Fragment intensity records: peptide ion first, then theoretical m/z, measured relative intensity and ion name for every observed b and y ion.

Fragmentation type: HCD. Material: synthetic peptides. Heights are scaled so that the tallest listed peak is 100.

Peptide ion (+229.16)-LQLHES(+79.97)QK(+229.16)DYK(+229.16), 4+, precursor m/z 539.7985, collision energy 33
343.254	9	b1
361.232	76	b4^2+
376.276	30	y1
425.753	65	b5^2+
471.313	56	b2
501.609	25	b8^3+
506.316	42	y4^2+
509.252	12	b6^2+
524.932	23	y8^3+
562.627	3	y9^3+
570.345	62	y5^2+
584.397	100	b3
594.306	6	b10^3+
653.844	26	y6^2+
654.366	26	y3
718.365	7	y7^2+
721.456	11	b4

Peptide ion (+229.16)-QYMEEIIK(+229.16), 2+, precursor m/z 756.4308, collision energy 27
358.229	97	b1
376.276	100	y1
489.360	47	y2
521.292	45	b2
602.444	35	y3
652.333	31	b3
731.486	37	y4
781.375	39	b4
860.529	31	y5
910.418	48	b5
991.570	30	y6
1023.502	41	b6
1136.586	40	b7
1154.633	50	y7

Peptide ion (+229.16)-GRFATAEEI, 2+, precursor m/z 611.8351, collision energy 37
132.102	22	y1
261.145	4	y2
287.192	2	b1
331.203	5	b4^2+
381.727	13	b5^2+
417.245	17	b6^2+
443.293	5	b2
481.766	100	b7^2+
546.288	92	b8^2+
661.398	2	b4
762.446	5	b5
833.483	8	b6
962.526	16	b7
1091.568	7	b8

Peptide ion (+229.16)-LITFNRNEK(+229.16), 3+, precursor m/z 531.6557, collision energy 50
343.254	100	b1
376.276	34	y1
456.338	55	b2
505.318	14	y2
557.386	35	b3
619.361	13	y3
704.454	6	b4
775.462	2	y4
818.497	5	b5
1036.574	4	y6

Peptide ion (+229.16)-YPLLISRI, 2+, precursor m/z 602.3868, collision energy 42
132.102	2	y1
288.203	7	y2
375.235	13	y3
393.234	100	b1
488.319	12	y4
490.286	9	b2
536.839	12	b7^2+
601.403	12	y5
603.370	67	b3
714.487	4	y6
716.454	52	b4
811.540	44	y7
829.539	8	b5
916.570	6	b6

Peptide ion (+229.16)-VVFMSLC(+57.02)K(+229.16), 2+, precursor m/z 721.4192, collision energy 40
329.239	100	b1
376.276	25	y1
428.307	45	b2
536.306	23	y2
575.375	24	b3
649.390	9	y3
706.416	12	b4
736.422	16	y4
793.448	11	b5
867.463	11	y5
906.532	3	b6
1014.531	13	y6
1066.563	2	b7
1113.600	10	y7

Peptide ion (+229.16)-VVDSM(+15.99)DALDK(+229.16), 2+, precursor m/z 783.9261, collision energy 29
329.239	30	b1
376.276	100	y1
428.307	30	b2
491.303	10	y2
543.334	70	b3
675.424	40	y4
892.428	30	b6
1024.518	40	y7
1076.550	10	b8
1139.545	20	y8
1191.576	50	b9
1238.614	20	y9

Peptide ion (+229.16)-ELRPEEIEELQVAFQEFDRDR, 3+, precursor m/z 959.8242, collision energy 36
175.119	80	y1
223.627	31	y3^2+
290.146	14	y2
354.675	9	y5^2+
359.213	17	b1
427.750	6	b5^2+
446.247	23	y3
472.297	6	b2
483.225	3	y7^2+
492.272	9	b6^2+
556.760	6	y8^2+
592.278	6	y9^2+
613.335	20	b8^2+
628.398	14	b3
641.812	6	y10^2+
677.856	66	b9^2+
705.842	3	y11^2+
708.342	3	y5
734.398	34	b10^2+
762.384	17	y12^2+
798.428	100	b11^2+
826.905	11	y13^2+
847.962	31	b12^2+
854.493	9	b5
883.480	31	b13^2+
947.968	6	y15^2+
957.015	6	b14^2+
983.536	9	b6
1012.490	9	y16^2+
1021.044	6	b15^2+
1085.565	6	b16^2+
1112.512	6	y8
1125.537	26	y18^2+
1183.549	9	y9
1216.613	11	b18^2+
1225.663	14	b8
1260.130	3	y20^2+
1282.617	6	y10
1352.177	37	b20^2+
1354.705	17	b9
1467.789	9	b10
1595.848	6	b11

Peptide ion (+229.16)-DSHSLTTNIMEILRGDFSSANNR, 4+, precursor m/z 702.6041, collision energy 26
285.148	20	b3^2+
328.664	40	b4^2+
385.206	30	b5^2+
435.730	30	b6^2+
486.253	10	b7^2+
543.275	40	b8^2+
569.288	10	b3
599.817	60	b9^2+
675.350	10	y12^2+
739.871	30	y13^2+
805.391	100	y14^2+
861.933	30	y15^2+
918.955	30	y16^2+
969.479	30	y17^2+
1020.002	40	y18^2+

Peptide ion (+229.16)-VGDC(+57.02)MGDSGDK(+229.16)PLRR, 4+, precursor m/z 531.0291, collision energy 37
175.119	52	y1
271.182	14	y4^2+
300.210	66	y5^3+
329.239	9	b1
331.220	4	y2
386.260	10	b2
386.570	71	y8^3+
424.912	9	y9^3+
443.919	14	y10^3+
449.811	39	y5^2+
487.600	9	y11^3+
501.287	100	b3
507.324	4	y6^2+
535.835	8	y7^2+
540.943	20	y12^3+
541.357	5	y4
579.351	55	y8^2+
598.293	5	y14^3+
636.865	17	y9^2+
649.666	11	b14^3+
661.318	78	b4
665.375	59	y10^2+
730.896	15	y11^2+
792.358	6	b5
849.380	5	b6
868.424	4	y13^2+
896.935	8	y14^2+
964.407	23	b7
1223.487	8	b10

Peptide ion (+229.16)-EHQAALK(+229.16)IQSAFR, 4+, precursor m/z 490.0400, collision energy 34
175.119	25	y1
248.639	21	b2^2+
312.669	82	b3^2+
322.187	4	y2
348.187	45	b4^2+
359.213	63	b1
383.706	16	b5^2+
393.224	5	y3
412.920	10	b7^3+
440.248	2	b6^2+
445.277	2	y10^3+
450.615	2	b8^3+
480.257	24	y4
496.272	100	b2
522.312	3	b10^3+
539.832	30	y7^2+
596.374	34	y8^2+
608.315	25	y5
618.877	4	b7^2+
624.330	6	b3
631.893	56	y9^2+
667.411	52	y10^2+
675.419	2	b8^2+
695.367	5	b4
721.399	21	y6
731.441	8	y11^2+
766.405	5	b5
879.489	3	b6
1078.657	1	y7

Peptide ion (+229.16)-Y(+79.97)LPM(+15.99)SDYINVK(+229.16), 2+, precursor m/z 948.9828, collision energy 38
376.276	62	y1
473.200	100	b1
475.344	25	y2
586.284	53	b2
589.387	40	y3
656.344	2	y9^2+
683.337	3	b3
702.471	11	y4
830.372	2	b4
865.534	19	y5
980.561	7	y6
1032.431	3	b6
1067.593	8	y7
1195.494	1	b7
1311.682	3	y9

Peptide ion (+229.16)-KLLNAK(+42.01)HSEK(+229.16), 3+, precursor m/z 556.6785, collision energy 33
349.742	6	b4^2+
365.208	68	y4^2+
376.276	33	y1
385.260	5	b5^2+
450.261	19	y5^2+
470.313	8	b6^2+
471.349	17	b2
485.780	10	y6^2+
505.318	28	y2
538.843	28	b7^2+
542.801	8	y7^2+
582.359	17	b8^2+
584.433	13	b3
592.350	100	y3
646.880	10	b9^2+
698.476	14	b4
729.409	69	y4
769.513	21	b5
899.515	8	y5
939.619	44	b6
1084.595	3	y7